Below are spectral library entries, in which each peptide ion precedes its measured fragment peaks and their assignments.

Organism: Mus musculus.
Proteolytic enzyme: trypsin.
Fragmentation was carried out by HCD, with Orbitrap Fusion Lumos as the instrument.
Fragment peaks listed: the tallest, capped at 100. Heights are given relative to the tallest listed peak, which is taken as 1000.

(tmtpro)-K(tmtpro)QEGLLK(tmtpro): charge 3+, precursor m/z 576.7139
173.150  25
175.156  26
178.259  88
210.026  23
230.171  338
232.178  71
294.195  24
305.215  130 cleaved tag
355.070  42
355.265  37
369.263  83 b1²⁺
388.288  73
419.295  24
433.293  62 b2²⁺
451.321  403 y1
455.286  32
455.789  38
483.816  46
497.258  26
497.814  113 b3²⁺
504.999  30
526.324  101 b4²⁺
564.405  218 y2
568.870  82
571.040  24 parent-NH3³⁺
579.393  29
580.363  29
581.402  35
582.867  154 b5²⁺
583.362  42
625.412  26
638.910  23
639.410  122 b6²⁺
648.415  27
677.491  40 y3
677.929  24
678.437  32
691.775  45
708.451  23
712.462  87
714.785  39
715.787  121
716.122  197
734.512  181 y4
737.521  37 b1
740.976  28
748.982  35
749.984  179
771.993  26
775.986  44
777.492  74
784.001  44
784.498  577
784.999  605
786.003  953
786.505  1000
790.502  84
798.997  25
799.502  33
800.001  38
800.504  46
802.006  23
834.487  29
835.487  30
837.495  45
863.559  61 y5
959.096  34
974.590  44 y6-NH3
987.108  23
991.611  131 y6
994.618  109 b3
995.621  136 b3 M+1
1004.587  23
1007.604  44
1051.642  23 b4
1117.679  32
1120.687  58
1121.690  61
1123.691  42
1136.724  27
1164.727  61 b5
1266.792  23
1267.795  26
1277.814  42 b6
1336.822  22
1341.832  45
1342.840  49
1395.853  28
1396.855  34
1400.864  24
1407.854  212
1409.856  130
1411.871  106
1413.873  297
1415.879  330
1417.892  167
1419.887  205
1439.863  26
1441.873  33
1443.884  34
Chance of being right: 99%

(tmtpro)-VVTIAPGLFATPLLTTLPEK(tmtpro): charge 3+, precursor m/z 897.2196
101.071  43
104.053  34
110.071  166
120.081  385 immonium F
136.076  74
141.102  38
155.082  75
159.092  186
169.097  48
171.113  44
173.149  36
175.119  77
178.258  191
178.267  42
183.149  66
184.073  46
211.144  111
212.103  76
223.155  53
224.103  42
226.119  35
229.101  91
230.170  222
232.176  50
248.194  118
268.166  69
302.150  38
305.214  232 cleaved tag
323.225  112
325.187  35
342.185  38
347.254  55
348.257  889
360.156  47
366.267  121
388.288  142
390.305  68
404.282  60 b1
412.198  43
418.299  232
436.256  79
438.271  37
439.257  74
440.193  41
446.234  62
451.320  447 y1
459.250  40
470.242  56
495.801  65
519.347  114
521.239  69
530.243  37
538.352  60
548.373  1000
580.366  41 y2
604.398  62 b3
607.303  51
621.385  63
638.421  52
645.325  38
647.444  70
648.401  76
652.385  203
666.415  274
677.416  309 y3
682.323  222
685.276  36
686.388  54
717.483  86 b4
720.388  43
759.421  64
761.483  45
765.467  102
784.449  76
788.522  267 b5
790.504  48 y4
829.389  80
877.511  248
879.500  92
892.523  43
893.524  43
902.528  83
942.593  51 b7
958.430  117
963.600  48
990.595  253
1013.556  40
1041.471  131
1055.673  42 b8
1059.479  123
1103.679  114
1178.543  40
1188.539  52
1206.548  128
1216.759  51
1217.767  71
1273.780  41 b10
1274.790  75
1319.637  121
1371.768  59
Chance of being right: 99%

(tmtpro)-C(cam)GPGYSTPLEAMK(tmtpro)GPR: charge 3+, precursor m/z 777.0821
110.071  137
120.080  57
136.076  245 immonium Y
155.081  130
158.964  74
159.092  232
171.076  52
172.061  55
175.118  136 y1
175.144  286
178.053  75
178.261  661
183.149  52
184.073  85
210.025  195
216.098  60
230.170  328
232.176  139
268.164  52
272.171  83 y2
276.193  196
305.215  276 cleaved tag
323.224  144
324.948  50
329.192  129 y3
331.139  76
347.170  74
388.161  84
388.287  79
390.233  132
393.989  50
403.231  52
417.220  82
418.297  48
420.205  51
437.249  126 a1
447.256  384
451.319  258
465.246  389 b1
482.288  115 y6²⁺
522.267  321 b2
554.275  77
587.261  47
603.251  49
611.349  175
633.337  223
651.281  66
651.880  215 y9²⁺
654.250  69
676.341  310 b4
690.356  67
715.347  61
720.382  87
732.366  55
742.348  62
745.914  57 y11²⁺
746.420  59 y11²⁺ M+1
759.378  263
760.365  225
762.407  63
771.409  117 parent-NH3³⁺
779.338  143
786.274  60
811.405  87 a5
839.402  142 b5
855.954  47 y13²⁺
892.528  50 y5
904.484  155 y14²⁺
908.422  84 b6-H2O
926.433  110 b6
932.996  142 y15²⁺
933.500  270 y15²⁺ M+1
963.575  223 y6
972.454  59
991.492  51
1009.466  94 b7-H2O
1013.510  105
1027.484  194 b7
1050.530  50
1077.032  105
1077.548  47
1078.037  111
1085.051  334
1085.552  1000
1092.608  115 y7
1100.051  74
1144.625  55
1145.626  63
1148.636  76
1205.702  70 y8
1285.719  55 y9-NH3
1302.755  602 y9
1367.654  55
1403.795  65 y10
1404.798  82 y10 M+1
1490.839  165 y11
1491.832  198 y11 M+1
1705.856  68
1807.952  58 y14
1864.969  58 y15
Chance of being right: 99%

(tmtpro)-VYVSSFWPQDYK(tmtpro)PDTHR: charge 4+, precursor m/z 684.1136
110.071  33 immonium H
115.087  36
120.081  441 immonium F
136.076  56 immonium Y
159.092  1000 immonium W
170.060  43
175.086  23
175.119  122 y1
178.256  47
178.266  45
187.087  32
198.124  25 int. PQ-CO
207.113  23
226.119  64 int. PQ
230.170  62
232.177  17
239.115  18 int. TH
304.130  21
305.215  94 cleaved tag
306.160  18 int. FW-CO
312.179  30 y2
313.157  23 y5²⁺
323.226  39
333.711  51
334.156  20 int. FW
341.146  76 int. PQD
359.029  21
368.221  38
376.288  64 a1
388.288  75
402.733  45
404.283  349 b1
411.738  18
413.226  327 y3
451.320  35
468.759  41
504.209  18 int. PQDY
509.264  20
520.942  91 y10³⁺
528.254  25 y4
529.307  55 y6²⁺
539.351  24 a2
548.373  37
566.346  22
567.347  549 b2
583.302  18
587.317  30
587.820  32
596.376  27 int. YK(tmtpro)
608.280  17 y5-NH3
610.840  198 y7²⁺
625.306  272 y5
638.422  41 a3
666.416  253 b3
668.353  189 y8²⁺
711.404  41 int. DYK(tmtpro)
723.377  23 y9-H2O²⁺
723.871  64 y9-NH3²⁺
732.383  109 y9²⁺
735.437  112 b4-H2O
750.893  19
753.448  154 b4
763.391  19
763.891  27
771.903  23 y10-H2O²⁺
772.400  75 y10-NH3²⁺
780.412  27
780.909  927 y10²⁺
804.461  48
808.452  18 int. DYK(tmtpro)P
812.485  35 a5
822.470  408 b5-H2O
839.468  23
840.480  306 b5
865.438  20 y11-NH3²⁺
873.945  62 y11²⁺
874.448  72 y11²⁺ M+1
908.521  17
936.512  58 int. PQDYK(tmtpro)
941.543  30
946.048  23
948.059  39
948.555  62
959.552  116 a6
969.537  231 b6-H2O
987.548  215 b6
1064.548  18
1065.551  24
1145.634  24 a7
1148.594  48
1173.627  25 b7
1220.666  23 y7
1335.694  28 y8
1388.676  20
1400.674  53
1401.674  60
1404.687  54
1405.694  95
1406.693  100
1560.804  21 y10
Chance of being right: 99%

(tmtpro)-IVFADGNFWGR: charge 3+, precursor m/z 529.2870
104.107  19
110.071  124
120.081  959 immonium F
120.085  19
136.076  15
141.066  19
158.092  23 y1-NH3
159.092  85 immonium W
172.071  24 int. GN
175.087  19
175.119  91 y1
178.259  184
183.149  21
184.073  18
187.071  35 int. AD
191.118  58 int. FA-CO
210.025  14
211.144  22
215.114  24 y2-NH3
219.113  35 int. FA
221.128  14
226.119  17
230.171  59
232.141  183 y2
233.165  15
262.119  16 int. NF
274.118  20
278.683  15
287.099  45 int. DGN
295.103  18
305.214  119 cleaved tag
306.159  20
319.140  21 int. GNF
323.145  17
323.226  90
334.140  36 int. FAD
348.257  16
352.219  22
379.740  28
384.167  22
388.288  17
390.304  189 a1
399.223  17
401.194  66 y3-NH3
406.172  14
417.296  37
418.220  244 y3
418.299  763 b1
442.173  16
451.320  166
452.282  16
460.197  30
472.808  30
473.376  14
489.372  57 a2
501.337  17
505.328  43
516.363  52
517.367  1000 b2
520.973  30
533.324  15
550.388  98
560.270  19
564.402  23
565.289  202 y4
575.223  18
583.325  20
604.402  59
636.442  53 a3
660.382  30
662.305  32 y5-NH3
663.472  24
664.436  407 b3
675.437  54
679.331  75 y5
693.424  20
697.409  18
706.373  14
719.328  84 y6-NH3
735.473  61 b4
736.354  331 y6
758.476  62
776.486  40
806.437  27
816.343  23
833.366  28 y7-H2O
834.354  88 y7-NH3
847.556  19
850.499  33 b5
851.380  306 y7
904.410  42 y8-H2O
905.393  68 y8-NH3
907.524  28 b6
922.419  156 y8
923.548  17
1021.563  36 b7
1051.474  19 y9-H2O
1069.490  46 y9
1119.539  18
1120.534  18
Chance of being right: 99%